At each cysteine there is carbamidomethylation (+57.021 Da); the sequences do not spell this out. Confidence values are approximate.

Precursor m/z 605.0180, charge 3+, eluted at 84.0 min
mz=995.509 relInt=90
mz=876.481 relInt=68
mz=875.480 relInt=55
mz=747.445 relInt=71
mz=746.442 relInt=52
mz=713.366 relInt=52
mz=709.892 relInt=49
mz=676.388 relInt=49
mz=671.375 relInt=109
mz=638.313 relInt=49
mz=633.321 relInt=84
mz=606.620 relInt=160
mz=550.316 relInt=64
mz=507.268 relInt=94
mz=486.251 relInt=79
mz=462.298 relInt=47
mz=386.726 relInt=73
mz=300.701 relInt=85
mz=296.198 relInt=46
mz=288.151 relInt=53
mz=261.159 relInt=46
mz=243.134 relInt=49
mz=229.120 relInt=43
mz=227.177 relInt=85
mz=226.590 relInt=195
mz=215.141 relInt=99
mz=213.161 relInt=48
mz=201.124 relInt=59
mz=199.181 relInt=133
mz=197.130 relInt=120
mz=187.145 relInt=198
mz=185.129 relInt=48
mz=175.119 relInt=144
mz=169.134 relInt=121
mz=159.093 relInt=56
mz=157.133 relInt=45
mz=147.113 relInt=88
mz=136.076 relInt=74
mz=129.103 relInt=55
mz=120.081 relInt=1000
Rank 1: ILLDIADALEANVTTIK, probability 0.90
Modifications: none; Elemental formula: C81H141N19O27; Monoisotopic mass: 1812.0244 Da; Intensity explained: 15%
Peak identities:
y1 147.113
y4 462.298
y7 746.442
y8 875.480
b2 227.177
y1-H2O 129.103
y13-NH3^2 671.375
a2 199.181

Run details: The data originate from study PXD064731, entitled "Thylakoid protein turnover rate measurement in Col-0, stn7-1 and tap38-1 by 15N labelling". Sample source (organism): Arabidopsis thaliana. Recorded for this sample: strain: Col-0; genotype: wild type; treatment: 15N metabolic labelling. Protease used: trypsin. Spectra were acquired by HCD fragmentation; the instrument was Orbitrap Exploris 240.